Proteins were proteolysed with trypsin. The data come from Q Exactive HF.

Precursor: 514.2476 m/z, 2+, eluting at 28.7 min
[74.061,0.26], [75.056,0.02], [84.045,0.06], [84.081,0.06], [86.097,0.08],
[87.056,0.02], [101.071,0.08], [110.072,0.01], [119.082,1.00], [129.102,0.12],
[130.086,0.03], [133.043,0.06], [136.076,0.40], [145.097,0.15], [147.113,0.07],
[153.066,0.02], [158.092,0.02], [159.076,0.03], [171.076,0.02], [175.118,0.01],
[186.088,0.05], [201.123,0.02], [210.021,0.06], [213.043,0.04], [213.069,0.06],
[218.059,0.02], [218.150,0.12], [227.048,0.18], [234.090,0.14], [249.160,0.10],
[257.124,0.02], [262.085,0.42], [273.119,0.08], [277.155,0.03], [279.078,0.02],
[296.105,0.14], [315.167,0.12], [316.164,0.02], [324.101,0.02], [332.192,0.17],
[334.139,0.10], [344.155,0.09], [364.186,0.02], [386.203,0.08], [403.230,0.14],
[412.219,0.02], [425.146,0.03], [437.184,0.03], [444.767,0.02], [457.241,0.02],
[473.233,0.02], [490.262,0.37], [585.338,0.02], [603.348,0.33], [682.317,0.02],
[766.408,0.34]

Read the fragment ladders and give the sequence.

Taking the precursor at m/z 514.2476 with its charge of 2+, we get a neutral mass of 1026.481 Da.

y ions, from the C-terminus, starting at water plus a proton (19.018):
y1 147.113: +128.095 = K
y2 218.150: +71.037 = A
y3 332.192: +114.042 = N
y4 403.230: +71.038 = A
y5 490.262: +87.032 = S
y6 603.348: +113.086 = L/I
y7 766.408: +163.060 = Y
From the last y ion to the intact peptide (MH+): 261.08 = a gap that could be C(+57.02) + T, or M(+15.99) + N

We read the b series from the N-terminus, starting from a proton (1.007):
b2 262.085: +261.078 = a gap that could be C(+57.02) + T, or M(+15.99) + N
b3 425.146: +163.061 = Y

That gives [261.078 Da]YLSANAK; these steps do not settle the rest. Read L as L or I.

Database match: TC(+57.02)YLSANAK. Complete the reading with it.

The gap of 261.078 is TC(+57.02), calculated 261.078.
The whole peptide comes to 1026.480 Da, against 1026.481 measured.

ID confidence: 0.99
Peak annotations:
* 74.061 = a1
* 84.081 = imm K-NH3
* 86.097 = imm L/I
* 87.056 = imm N
* 129.102 = y1-H2O
* 130.086 = y1-NH3
* 133.043 = imm C(cam)
* 136.076 = imm Y
* 147.113 = y1
* 158.092 = internal-AN-CO
* 159.076 = internal-SA
* 186.088 = internal-AN
* 201.123 = y2-NH3
* 218.150 = y2
* 234.090 = a2
* 249.160 = internal-YL-CO
* 257.124 = internal-ANA
* 262.085 = b2
* 273.119 = internal-SAN
* 277.155 = internal-YL
* 296.105 = internal-C(+57.02)Y-CO
* 315.167 = y3-NH3
* 324.101 = internal-C(+57.02)Y
* 332.192 = y3
* 344.155 = internal-SANA
* 364.186 = internal-YLS
* 386.203 = y4-NH3
* 403.230 = y4
* 425.146 = b3
* 437.184 = internal-C(+57.02)YL
* 473.233 = y5-NH3
* 490.262 = y5
* 585.338 = y6-H2O
* 603.348 = y6
* 766.408 = y7